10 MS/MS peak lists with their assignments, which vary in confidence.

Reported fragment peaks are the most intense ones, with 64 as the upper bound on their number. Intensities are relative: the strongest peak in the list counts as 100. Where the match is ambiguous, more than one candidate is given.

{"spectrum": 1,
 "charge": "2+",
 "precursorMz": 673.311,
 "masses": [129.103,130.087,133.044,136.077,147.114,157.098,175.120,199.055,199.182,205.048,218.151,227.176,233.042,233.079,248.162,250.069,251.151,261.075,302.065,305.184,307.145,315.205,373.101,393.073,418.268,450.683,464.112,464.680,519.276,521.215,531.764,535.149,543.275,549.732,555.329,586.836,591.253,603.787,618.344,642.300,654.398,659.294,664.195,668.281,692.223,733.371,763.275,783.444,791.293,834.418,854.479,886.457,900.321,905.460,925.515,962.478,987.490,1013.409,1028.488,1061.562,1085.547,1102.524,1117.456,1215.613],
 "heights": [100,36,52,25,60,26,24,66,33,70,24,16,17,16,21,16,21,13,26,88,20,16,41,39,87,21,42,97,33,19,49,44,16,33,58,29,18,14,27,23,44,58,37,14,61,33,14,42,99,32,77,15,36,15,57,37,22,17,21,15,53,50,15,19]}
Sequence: no peptide assigned

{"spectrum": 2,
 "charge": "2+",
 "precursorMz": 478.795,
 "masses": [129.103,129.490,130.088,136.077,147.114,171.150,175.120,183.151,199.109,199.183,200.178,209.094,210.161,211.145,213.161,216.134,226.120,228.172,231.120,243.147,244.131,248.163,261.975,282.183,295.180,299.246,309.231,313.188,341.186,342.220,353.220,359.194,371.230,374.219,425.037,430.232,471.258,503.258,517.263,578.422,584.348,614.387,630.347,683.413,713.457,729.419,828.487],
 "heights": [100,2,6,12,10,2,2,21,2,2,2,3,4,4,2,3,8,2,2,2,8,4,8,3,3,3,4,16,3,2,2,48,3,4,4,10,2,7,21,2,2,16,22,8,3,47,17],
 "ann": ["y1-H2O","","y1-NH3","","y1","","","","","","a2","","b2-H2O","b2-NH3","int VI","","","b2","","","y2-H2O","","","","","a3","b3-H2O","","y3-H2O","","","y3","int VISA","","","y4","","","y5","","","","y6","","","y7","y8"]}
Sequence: KVVISAPS[Formyl]K (highly likely)
Formula: C43H77N11O13

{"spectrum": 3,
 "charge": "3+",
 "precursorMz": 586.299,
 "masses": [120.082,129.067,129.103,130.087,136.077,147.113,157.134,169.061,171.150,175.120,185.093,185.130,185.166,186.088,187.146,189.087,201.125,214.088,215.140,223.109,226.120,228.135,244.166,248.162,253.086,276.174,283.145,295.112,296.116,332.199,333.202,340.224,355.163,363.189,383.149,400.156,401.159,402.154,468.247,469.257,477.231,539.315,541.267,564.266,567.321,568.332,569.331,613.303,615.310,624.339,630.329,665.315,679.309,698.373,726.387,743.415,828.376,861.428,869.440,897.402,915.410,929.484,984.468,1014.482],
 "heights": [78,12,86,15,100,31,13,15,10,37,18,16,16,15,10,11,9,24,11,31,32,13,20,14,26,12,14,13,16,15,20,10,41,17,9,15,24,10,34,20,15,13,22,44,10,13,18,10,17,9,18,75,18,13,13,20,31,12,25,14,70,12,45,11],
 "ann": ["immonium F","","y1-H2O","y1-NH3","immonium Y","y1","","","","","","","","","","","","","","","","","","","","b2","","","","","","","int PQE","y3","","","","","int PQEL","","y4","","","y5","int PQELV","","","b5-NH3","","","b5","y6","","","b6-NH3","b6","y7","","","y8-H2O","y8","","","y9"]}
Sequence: FKPQELVSYTSNSEK (almost certain)
Formula: C78H121N19O27 | Termini: one end was not made by the enzyme

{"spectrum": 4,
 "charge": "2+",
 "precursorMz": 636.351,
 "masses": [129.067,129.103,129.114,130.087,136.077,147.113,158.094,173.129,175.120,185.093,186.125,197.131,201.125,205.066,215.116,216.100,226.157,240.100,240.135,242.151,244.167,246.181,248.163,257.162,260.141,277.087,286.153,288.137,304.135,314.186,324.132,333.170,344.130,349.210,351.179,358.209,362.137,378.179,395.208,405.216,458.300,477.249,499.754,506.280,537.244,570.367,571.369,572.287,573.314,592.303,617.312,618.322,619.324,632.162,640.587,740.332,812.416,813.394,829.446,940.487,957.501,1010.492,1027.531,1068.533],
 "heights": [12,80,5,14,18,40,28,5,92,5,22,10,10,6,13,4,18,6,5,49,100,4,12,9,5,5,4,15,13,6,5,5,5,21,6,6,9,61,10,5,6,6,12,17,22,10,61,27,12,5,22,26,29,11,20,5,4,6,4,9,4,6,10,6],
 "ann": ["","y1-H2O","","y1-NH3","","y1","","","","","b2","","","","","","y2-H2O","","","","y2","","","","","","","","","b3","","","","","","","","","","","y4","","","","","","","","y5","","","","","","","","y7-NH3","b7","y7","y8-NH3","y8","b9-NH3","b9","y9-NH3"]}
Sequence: GKQQQQDTLPK picked at isotope +1 (highly likely)
Formula: C53H91N17O19

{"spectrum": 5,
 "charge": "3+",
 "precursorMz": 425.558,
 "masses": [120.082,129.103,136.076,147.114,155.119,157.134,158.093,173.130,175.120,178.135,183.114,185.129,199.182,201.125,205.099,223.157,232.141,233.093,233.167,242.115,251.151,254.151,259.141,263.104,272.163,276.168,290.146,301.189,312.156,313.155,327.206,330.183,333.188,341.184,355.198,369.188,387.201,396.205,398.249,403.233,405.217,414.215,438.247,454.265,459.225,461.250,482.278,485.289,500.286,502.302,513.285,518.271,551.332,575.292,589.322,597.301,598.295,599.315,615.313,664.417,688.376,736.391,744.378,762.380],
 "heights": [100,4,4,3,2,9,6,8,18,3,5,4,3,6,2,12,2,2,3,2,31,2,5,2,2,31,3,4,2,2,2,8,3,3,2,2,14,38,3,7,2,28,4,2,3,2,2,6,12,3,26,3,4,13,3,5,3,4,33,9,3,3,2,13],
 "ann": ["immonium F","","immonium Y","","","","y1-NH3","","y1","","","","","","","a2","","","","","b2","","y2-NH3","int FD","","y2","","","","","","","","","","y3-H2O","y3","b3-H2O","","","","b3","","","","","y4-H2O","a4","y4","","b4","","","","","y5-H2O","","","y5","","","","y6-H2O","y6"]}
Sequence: HLYVFDLE[Dehydrated]TR (highly likely)
Formula: C60H87N15O16

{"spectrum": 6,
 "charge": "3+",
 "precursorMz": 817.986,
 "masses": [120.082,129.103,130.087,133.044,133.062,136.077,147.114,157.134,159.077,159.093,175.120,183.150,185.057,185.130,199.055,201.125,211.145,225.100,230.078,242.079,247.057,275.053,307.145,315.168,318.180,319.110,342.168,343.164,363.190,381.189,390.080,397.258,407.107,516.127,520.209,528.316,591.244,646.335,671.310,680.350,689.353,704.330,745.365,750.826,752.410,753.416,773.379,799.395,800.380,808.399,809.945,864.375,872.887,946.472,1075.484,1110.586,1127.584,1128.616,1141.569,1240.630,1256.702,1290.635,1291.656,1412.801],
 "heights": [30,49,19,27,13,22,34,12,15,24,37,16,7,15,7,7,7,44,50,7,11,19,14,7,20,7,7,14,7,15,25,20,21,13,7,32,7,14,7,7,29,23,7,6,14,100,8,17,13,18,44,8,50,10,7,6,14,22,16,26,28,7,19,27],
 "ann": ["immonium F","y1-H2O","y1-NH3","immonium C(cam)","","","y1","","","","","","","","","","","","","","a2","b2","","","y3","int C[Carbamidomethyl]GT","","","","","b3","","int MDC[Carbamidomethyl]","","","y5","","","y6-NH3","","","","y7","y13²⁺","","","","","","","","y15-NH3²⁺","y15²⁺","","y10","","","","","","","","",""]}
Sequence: C[Pyro-carbamidomethyl]MDC[Carbamidomethyl]GTPFC[Carbamidomethyl]HQENSGC[Carbamidomethyl]PLGNK (about even)

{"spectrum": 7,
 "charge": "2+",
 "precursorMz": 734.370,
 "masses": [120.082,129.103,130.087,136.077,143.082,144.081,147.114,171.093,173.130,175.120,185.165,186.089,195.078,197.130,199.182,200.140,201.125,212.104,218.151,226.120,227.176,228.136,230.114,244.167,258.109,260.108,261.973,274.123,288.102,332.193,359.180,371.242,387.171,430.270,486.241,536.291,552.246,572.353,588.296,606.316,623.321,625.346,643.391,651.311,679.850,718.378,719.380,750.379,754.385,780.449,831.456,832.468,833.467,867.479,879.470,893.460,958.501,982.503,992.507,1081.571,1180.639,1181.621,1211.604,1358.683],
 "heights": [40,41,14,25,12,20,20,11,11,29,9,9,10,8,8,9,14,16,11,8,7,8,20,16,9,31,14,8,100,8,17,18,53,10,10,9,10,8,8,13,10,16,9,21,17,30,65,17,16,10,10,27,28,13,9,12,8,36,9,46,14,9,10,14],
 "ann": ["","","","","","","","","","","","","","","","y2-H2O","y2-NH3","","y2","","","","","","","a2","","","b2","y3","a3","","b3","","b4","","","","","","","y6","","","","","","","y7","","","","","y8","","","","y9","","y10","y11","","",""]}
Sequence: [Formyl]-QMVVDIEGHVNKA (highly likely)
Formula: C62H102N18O21S

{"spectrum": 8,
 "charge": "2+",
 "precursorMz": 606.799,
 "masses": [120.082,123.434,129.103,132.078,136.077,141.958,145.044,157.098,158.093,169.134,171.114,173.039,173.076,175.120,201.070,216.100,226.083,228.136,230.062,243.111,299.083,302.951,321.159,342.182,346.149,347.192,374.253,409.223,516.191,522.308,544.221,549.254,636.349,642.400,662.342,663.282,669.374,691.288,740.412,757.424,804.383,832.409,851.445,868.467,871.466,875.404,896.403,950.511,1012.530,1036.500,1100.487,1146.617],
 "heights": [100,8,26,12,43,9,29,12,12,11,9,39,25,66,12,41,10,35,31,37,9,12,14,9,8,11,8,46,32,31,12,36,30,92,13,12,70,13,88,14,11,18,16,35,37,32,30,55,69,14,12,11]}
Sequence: no confident match

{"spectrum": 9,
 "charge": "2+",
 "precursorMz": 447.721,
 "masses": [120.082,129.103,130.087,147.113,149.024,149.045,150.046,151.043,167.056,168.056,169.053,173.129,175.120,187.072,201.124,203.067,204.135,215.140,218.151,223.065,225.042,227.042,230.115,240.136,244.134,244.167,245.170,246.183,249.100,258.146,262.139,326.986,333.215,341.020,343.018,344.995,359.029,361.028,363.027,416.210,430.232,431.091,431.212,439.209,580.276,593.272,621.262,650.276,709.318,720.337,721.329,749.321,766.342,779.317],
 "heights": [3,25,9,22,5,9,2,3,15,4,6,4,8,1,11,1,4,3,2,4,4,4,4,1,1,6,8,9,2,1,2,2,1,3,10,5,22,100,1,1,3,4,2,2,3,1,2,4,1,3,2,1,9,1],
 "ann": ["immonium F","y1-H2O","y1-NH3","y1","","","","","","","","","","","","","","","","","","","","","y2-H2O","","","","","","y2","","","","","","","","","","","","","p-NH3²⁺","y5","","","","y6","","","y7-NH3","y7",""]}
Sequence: KGEGFNS[Formyl]K (about even)

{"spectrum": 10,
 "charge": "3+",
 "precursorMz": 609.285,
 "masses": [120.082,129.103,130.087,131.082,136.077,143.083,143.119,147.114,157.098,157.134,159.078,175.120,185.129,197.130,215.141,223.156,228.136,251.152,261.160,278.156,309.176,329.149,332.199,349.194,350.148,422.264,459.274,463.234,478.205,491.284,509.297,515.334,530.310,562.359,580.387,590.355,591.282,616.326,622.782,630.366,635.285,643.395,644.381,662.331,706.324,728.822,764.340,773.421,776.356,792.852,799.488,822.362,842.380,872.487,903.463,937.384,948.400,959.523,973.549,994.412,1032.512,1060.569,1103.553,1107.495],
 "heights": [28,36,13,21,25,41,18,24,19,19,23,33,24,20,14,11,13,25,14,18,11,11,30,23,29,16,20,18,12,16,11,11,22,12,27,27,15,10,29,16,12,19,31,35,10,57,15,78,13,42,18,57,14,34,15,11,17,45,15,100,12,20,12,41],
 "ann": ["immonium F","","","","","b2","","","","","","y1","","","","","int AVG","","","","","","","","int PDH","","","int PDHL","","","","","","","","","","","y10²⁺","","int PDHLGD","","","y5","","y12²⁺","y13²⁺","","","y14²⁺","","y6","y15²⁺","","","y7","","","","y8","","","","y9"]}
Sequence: AAVGAPDHLGDC[Carbamidomethyl]PFS[Formyl]QR (highly likely)
Formula: C77H116N24O26S

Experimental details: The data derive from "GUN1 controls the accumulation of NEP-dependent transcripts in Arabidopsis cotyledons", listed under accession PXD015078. The sample was taken from Arabidopsis thaliana. Soluble protein extracts from 6-day-old seedlings grown on plates with or without the plastid translation inhibitor lincomycin were analysed by DDA proteomics to find chloroplast transit peptide fragments. Wild type and gun1 mutants were compared; the runs here are wild type (Col-0) only. The peptides result from digestion with trypsin. Source instrument: Q Exactive.